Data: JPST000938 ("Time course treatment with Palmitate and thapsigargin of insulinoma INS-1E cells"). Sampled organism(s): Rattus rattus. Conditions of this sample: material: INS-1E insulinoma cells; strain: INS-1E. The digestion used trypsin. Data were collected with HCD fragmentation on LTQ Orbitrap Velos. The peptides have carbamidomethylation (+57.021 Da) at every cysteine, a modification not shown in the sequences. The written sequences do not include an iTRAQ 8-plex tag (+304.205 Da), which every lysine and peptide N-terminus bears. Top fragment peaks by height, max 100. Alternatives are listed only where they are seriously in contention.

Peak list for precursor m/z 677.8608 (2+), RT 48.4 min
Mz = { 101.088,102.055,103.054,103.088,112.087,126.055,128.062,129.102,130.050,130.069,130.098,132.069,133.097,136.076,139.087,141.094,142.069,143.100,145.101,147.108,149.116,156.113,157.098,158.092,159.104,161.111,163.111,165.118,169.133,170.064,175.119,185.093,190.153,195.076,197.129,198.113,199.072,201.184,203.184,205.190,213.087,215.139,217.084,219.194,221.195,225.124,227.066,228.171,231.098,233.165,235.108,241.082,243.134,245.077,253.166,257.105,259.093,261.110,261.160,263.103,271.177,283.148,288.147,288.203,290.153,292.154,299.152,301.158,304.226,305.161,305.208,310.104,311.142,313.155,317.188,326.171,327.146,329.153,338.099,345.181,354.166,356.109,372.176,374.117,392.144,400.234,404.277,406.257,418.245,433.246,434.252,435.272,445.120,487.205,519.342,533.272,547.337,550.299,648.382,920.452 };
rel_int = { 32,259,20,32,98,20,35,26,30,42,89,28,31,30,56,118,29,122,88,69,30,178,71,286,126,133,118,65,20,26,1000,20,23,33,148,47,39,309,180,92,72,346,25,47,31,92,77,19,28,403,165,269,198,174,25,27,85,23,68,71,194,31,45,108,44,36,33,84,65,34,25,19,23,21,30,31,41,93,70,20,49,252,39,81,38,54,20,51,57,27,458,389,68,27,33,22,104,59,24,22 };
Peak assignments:
y1 +R	175.119
y2 +I	288.203
y3 +F	435.272
y4 +D	550.299
b1 +E	434.252
b2 +L	547.337
b5 +EED	920.452
y1-NH3	158.092
y2-NH3	271.177
y3-NH3	418.245
y4-NH3	533.272
a1	406.257
a2	519.342
a3	648.382
int. LEE-H2O	354.166
int. EED-H2O	356.109
int. LEE	372.176
int. EED	374.117
int. EDF	392.144
int. LEED	487.205
immonium E	102.055
immonium R-NH3	112.087
tag ion	305.208
First choice: ELEEDFIR, probability 0.99
Modified residues: only the fixed ones; Molecular formula: C53[13C]7H95N14[15N]O20; Monoisotopic mass: 1353.7083 Da; Error: -0.9 ppm; Intensity explained: 39%; Cleavages seen: 6 of 7; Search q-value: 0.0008